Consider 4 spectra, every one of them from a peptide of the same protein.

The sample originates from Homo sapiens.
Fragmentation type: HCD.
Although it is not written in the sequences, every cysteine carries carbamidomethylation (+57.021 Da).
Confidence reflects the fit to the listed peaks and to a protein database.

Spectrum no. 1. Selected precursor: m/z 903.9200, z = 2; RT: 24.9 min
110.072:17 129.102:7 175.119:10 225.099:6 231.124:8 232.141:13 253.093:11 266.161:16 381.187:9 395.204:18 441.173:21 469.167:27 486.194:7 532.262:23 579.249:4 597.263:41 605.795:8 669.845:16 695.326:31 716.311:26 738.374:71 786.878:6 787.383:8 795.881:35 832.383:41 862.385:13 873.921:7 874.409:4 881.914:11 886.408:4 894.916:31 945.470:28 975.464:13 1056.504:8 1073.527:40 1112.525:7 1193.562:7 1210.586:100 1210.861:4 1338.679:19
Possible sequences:
  TDDHKHQIHYHYGR (fairly confident)
Peak annotations: immonium H at 110.072 | y1 at 175.119 | internal-DH-CO at 225.099 | y2 at 232.141 | internal-DH at 253.093 | internal-HK at 266.161 | internal-DHK at 381.187 | y3 at 395.204 | a4 at 441.173 | b4 at 469.167 | y4 at 532.262 | b5-H2O at 579.249 | b5 at 597.263 | y9 2+ at 605.795 | y10 2+ at 669.845 | y5 at 695.326 | b6-H2O at 716.311 | y11 2+ at 738.374 | y12-H2O 2+ at 786.878 | y12-H2O 2+ isotope at 787.383 | y12 2+ at 795.881 | y6 at 832.383 | b7 at 862.385 | precursor-H2O 2+ at 894.916 | y7 at 945.470 | b8 at 975.464 | y8-NH3 at 1056.504 | y8 at 1073.527 | b9 at 1112.525 | y9-NH3 at 1193.562 | y9 at 1210.586 | y10 at 1338.679

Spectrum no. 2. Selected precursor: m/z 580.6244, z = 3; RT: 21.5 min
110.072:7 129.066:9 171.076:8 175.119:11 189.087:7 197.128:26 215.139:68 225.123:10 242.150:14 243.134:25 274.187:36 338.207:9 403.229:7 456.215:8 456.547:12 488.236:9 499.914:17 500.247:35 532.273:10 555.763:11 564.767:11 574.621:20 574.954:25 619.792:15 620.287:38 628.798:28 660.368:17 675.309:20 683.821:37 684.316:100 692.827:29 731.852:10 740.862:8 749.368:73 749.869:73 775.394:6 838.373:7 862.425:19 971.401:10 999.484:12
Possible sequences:
  EIIQQEHSDKEEVR (confident)
Peak annotations: immonium H at 110.072 | y1 at 175.119 | a2 at 215.139 | b2-H2O at 225.123 | internal-IQ at 242.150 | b2 at 243.134 | y2 at 274.187 | b3-H2O at 338.207 | y3 at 403.229 | y12 3+ at 499.914 | y8 2+ at 500.247 | y4 at 532.273 | y9-H2O 2+ at 555.763 | y9 2+ at 564.767 | precursor-H2O 3+ at 574.621 | precursor-H2O 3+ isotope at 574.954 | y10-H2O 2+ at 619.792 | y10-NH3 2+ at 620.287 | y10 2+ at 628.798 | y5 at 660.368 | y11-H2O 2+ at 683.821 | y11-NH3 2+ at 684.316 | y11 2+ at 692.827 | y12 2+ at 749.368 | y12 2+ isotope at 749.869 | y6 at 775.394 | y7 at 862.425 | y8 at 999.484

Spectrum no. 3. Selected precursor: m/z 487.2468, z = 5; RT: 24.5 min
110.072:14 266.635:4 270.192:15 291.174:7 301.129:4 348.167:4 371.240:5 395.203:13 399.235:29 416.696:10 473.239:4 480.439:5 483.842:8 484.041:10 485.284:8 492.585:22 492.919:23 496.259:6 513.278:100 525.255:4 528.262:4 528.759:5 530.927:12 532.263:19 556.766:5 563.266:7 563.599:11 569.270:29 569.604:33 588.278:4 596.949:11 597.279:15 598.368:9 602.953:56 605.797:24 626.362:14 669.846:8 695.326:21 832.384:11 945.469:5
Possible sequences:
  RLENITDDHKHQIHYHYGR (confident)
Peak annotations: immonium H at 110.072 | y4 2+ at 266.635 | b2 at 270.192 | internal-HY at 301.129 | y5 2+ at 348.167 | a3 at 371.240 | y3 at 395.203 | b3 at 399.235 | y6 2+ at 416.696 | y7 2+ at 473.239 | precursor-NH3 5+ at 483.842 | precursor-NH3 5+ isotope at 484.041 | a4 at 485.284 | y11 3+ at 492.585 | y11 3+ isotope at 492.919 | b4 at 513.278 | y8-NH3 2+ at 528.759 | y12 3+ at 530.927 | y4 at 532.263 | y13 3+ at 569.270 | y13 3+ isotope at 569.604 | y9-NH3 2+ at 597.279 | a5 at 598.368 | y14 3+ at 602.953 | y9 2+ at 605.797 | b5 at 626.362 | y10 2+ at 669.846 | y5 at 695.326 | y6 at 832.384 | y7 at 945.469

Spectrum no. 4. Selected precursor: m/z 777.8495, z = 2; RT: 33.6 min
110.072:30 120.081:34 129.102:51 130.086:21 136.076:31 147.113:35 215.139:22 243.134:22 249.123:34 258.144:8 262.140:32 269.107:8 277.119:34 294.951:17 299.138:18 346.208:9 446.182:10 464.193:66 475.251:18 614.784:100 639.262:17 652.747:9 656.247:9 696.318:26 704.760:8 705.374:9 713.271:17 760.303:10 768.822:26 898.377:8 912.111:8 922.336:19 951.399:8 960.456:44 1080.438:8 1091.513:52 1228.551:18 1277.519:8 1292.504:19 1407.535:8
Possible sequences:
  YYHMDQLEEAQK (confident)
Peak annotations: immonium H at 110.072 | y1-H2O at 129.102 | y1-NH3 at 130.086 | immonium Y at 136.076 | y1 at 147.113 | internal-LE-CO at 215.139 | internal-LE at 243.134 | y2-NH3 at 258.144 | internal-HM at 269.107 | a2 at 299.138 | y3 at 346.208 | b3-H2O at 446.182 | b3 at 464.193 | y4 at 475.251 | y10 2+ at 614.784 | y11 2+ at 696.318 | b7 at 951.399 | y8 at 960.456 | b8 at 1080.438 | y9 at 1091.513 | y10 at 1228.551

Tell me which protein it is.
Interferon-induced protein with tetratricopeptide repeats 5 (IFIT5, Q13325).

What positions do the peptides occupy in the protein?
EIIQQEHSDKEEVR (79-92), YYHMDQLEEAQK (104-115), RLENITDDHKHQIHYHYGR (366-384), TDDHKHQIHYHYGR (371-384).

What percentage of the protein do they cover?
Residue count: 45 covered of 482 total (9%).